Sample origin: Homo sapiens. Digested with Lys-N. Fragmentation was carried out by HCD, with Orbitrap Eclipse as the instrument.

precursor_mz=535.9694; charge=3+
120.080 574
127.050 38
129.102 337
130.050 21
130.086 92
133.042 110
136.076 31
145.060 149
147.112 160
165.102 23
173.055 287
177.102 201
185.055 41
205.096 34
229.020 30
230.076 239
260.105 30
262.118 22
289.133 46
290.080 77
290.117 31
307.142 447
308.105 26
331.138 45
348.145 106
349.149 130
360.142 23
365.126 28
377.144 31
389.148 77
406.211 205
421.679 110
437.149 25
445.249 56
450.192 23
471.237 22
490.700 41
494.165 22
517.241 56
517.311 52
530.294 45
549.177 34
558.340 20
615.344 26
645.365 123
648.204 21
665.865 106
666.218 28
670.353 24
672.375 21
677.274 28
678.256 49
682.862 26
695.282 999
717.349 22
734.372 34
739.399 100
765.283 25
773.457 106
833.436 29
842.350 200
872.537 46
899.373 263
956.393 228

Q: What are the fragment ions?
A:
517.311 y4
645.365 y5 +Q
773.457 y6 +K
872.537 y7 +V
615.344 y10²⁺ +EEV
665.865 y11²⁺ +T
739.399 y12²⁺ +F
734.372 b6
833.436 b7 +V
717.349 b6-NH3
530.294 precursor-NH3³⁺
120.080 Imm-F

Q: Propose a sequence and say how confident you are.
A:
  KFTEEVVKQTQRI	confident

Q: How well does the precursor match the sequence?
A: Calculated m/z: 535.9701; error: -1.4 ppm.